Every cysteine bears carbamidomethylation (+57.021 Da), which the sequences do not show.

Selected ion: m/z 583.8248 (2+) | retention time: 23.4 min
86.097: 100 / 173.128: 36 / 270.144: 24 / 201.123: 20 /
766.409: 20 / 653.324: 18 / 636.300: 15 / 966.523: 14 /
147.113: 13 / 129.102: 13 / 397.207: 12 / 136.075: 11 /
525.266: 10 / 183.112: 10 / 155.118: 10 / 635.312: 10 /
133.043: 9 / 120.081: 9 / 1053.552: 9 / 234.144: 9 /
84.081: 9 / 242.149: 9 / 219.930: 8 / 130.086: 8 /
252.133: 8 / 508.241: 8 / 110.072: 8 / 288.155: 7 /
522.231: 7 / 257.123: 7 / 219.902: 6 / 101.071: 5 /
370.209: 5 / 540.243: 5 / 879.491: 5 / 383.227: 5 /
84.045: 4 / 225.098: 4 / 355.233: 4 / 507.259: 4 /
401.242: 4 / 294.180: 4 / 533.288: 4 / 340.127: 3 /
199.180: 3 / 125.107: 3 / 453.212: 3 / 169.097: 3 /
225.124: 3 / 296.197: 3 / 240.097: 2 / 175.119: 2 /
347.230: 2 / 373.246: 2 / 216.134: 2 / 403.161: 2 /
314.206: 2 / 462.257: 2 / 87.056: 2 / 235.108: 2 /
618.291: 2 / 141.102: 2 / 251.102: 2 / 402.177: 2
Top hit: LSSLIQQYSK
Probability correct: 0.99
Competing matches: none close
PTMs: none; Formula: C52H87N13O17; Calculated monoisotopic mass: 1165.6343 Da; Explained intensity: 78%; Bonds covered: 9 of 9; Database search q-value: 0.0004; Protein: 60S acidic ribosomal protein P0 (PF3D7_1130200, Q8II61); Measured neutral mass: 1165.635 Da
Peak labels:
147.113	y1 +K
234.144	y2 +S
397.207	y3 +Y
525.266	y4 +Q
653.324	y5 +Q
766.409	y6 +I
879.491	y7 +L
966.523	y8 +S
1053.552	y9 +S
201.123	b2 +LS
288.155	b3 +S
401.242	b4 +L
129.102	y1-H2O
130.086	y1-NH3
216.134	y2-H2O
507.259	y4-H2O
508.241	y4-NH3
635.312	y5-H2O
636.300	y5-NH3
183.112	b2-H2O
270.144	b3-H2O
383.227	b4-H2O
173.128	a2
373.246	a4
242.149	int. IQ
251.102	int. YS
257.123	int. QQ
296.197	int. SLI-H2O
314.206	int. SLI
355.233	int. LIQ
370.209	int. IQQ
84.045	imm Q-NH3
84.081	imm K-NH3
86.097	imm L/I
101.071	imm Q
136.075	imm Y

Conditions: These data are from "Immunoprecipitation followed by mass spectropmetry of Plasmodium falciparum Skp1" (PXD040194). This sample is of Plasmodium falciparum 3D7 origin. Enzyme: trypsin. Tandem mass spectra were obtained on Q Exactive HF by means of HCD fragmentation.